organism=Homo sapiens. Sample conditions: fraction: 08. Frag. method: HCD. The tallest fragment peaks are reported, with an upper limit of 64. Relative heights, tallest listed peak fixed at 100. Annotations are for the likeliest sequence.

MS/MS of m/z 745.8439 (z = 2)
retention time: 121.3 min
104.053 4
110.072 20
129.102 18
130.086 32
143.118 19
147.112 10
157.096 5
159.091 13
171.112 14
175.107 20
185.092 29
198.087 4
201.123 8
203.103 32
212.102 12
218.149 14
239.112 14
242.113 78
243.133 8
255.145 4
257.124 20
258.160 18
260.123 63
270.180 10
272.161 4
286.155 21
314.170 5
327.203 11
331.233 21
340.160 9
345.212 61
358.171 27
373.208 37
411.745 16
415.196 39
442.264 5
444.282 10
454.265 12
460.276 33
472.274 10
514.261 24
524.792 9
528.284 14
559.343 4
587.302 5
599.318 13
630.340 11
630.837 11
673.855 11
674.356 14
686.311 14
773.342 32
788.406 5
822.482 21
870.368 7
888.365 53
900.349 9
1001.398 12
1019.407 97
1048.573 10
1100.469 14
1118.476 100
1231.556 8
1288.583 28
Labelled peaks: 257.124 y2 +HT, 358.171 y3 +T, 514.261 y5 +GV, 686.311 y7 +GD, 773.342 y8 +S, 888.365 y9 +D, 1019.407 y10 +M, 1118.476 y11 +V, 1231.556 y12 +I, 1288.583 y13 +G, 203.103 b2 +TT, 260.123 b3 +G, 373.208 b4 +I, 472.274 b5 +V, 239.112 y2-H2O, 340.160 y3-H2O, 1001.398 y10-H2O, 1100.469 y11-H2O, 185.092 b2-H2O, 242.113 b3-H2O, 454.265 b5-H2O, 175.107 a2, 345.212 a4, 444.282 a5, 129.102 int GV-CO, 143.118 int GI-CO, 157.096 int GV, 171.112 int GI, 201.123 int VT, 270.180 int GIV, 272.161 int TGI, 104.053 immonium M, 110.072 immonium H
Potential peptides: {"TTGIVMDSGDGVTHT": "99%"}
Modified residues: none | Chemical formula: C60H99N17O25S | Intensity explained: 69% | Neutral mass: 1489.673 Da